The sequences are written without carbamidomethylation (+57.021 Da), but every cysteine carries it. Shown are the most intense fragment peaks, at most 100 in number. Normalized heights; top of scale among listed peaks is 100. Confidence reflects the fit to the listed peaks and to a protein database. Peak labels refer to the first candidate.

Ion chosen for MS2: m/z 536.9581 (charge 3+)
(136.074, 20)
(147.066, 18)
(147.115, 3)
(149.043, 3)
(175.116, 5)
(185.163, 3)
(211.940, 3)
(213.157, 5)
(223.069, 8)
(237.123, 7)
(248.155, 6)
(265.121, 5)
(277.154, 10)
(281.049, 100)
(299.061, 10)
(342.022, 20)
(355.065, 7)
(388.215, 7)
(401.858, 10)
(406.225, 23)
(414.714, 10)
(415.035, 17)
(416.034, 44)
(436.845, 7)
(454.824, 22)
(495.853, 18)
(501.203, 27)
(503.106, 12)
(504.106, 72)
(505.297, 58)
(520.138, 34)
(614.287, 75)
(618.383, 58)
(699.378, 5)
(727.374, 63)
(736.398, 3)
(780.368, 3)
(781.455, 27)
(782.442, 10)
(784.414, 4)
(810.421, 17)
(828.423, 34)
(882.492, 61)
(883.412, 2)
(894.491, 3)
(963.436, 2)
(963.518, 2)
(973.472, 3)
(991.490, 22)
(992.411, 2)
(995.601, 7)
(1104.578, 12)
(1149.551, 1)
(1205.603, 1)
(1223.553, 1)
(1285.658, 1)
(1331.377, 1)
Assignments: {"136.074": "imm. Y", "147.115": "y1", "277.154": "int(YL)", "388.215": "y4-H2O", "406.225": "y4", "414.714": "b7^2", "501.203": "b4", "505.297": "y5", "614.287": "b5", "618.383": "y6", "699.378": "a6", "727.374": "b6", "781.455": "y7", "810.421": "b7-H2O", "828.423": "b7", "882.492": "y8", "973.472": "b8-H2O", "991.490": "b8", "1104.578": "b9"}
Potential peptides:
  DRNDLITYLVSATK (confidence 99%)
Molecular formula: C70H117N19O24
Theoretical neutral mass: 1607.8519 Da
Matched intensity: 53%
Backbone bonds with an ion: 8 of 13
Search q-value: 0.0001
Measured neutral mass: 1607.852 Da
Residues whose order the peaks leave open: D1-D4, S11-T13

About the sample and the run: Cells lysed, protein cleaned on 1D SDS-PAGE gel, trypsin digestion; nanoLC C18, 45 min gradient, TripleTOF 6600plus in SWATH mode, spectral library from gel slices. The sample: organism: Schwanniomyces etchellsii; strain: CECT 11406; material: yeast cells. Digestion was done with trypsin. Measured on TripleTOF 6600+.